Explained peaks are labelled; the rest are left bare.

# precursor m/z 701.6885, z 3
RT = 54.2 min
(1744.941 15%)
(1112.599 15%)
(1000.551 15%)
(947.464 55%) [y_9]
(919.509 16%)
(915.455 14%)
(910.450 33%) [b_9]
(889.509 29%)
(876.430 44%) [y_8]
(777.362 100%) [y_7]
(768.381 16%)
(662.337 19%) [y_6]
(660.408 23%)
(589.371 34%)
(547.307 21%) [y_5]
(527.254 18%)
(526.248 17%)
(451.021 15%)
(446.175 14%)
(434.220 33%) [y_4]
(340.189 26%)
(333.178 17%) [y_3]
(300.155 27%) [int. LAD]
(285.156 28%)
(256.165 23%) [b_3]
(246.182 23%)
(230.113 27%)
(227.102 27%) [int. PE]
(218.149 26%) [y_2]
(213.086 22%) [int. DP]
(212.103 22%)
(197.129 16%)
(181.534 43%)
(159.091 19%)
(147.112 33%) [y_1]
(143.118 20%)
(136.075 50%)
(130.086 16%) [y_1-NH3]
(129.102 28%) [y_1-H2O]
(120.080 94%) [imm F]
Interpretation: AALADPELEFVAVN(deam)DITDAK (prob. 0.99)
PTMs: deamidation on N14
Formula: C93H147N21O34
Calculated mass: 2102.0419 Da
Mass error: +0.8 ppm
Explained intensity: 55%
Bond coverage: 11 of 19
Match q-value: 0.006
Source protein: Glyceraldehyde-3-phosphate dehydrogenase (MELA_01327, A0A564ZJY9)
Protein positions: 20-39
Observed mass: 2102.044 Da
Residues whose order the peaks leave open: A1-L3, A4-E9, F10-V11

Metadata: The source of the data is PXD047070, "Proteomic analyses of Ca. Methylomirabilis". Species: Methylomirabilis (SeqCode). Experimental condition: treatment: methane-dependent complete denitrification; method: LC-MS/MS data-dependent acquisition. The proteins were cleaved with trypsin. Fragmented by HCD.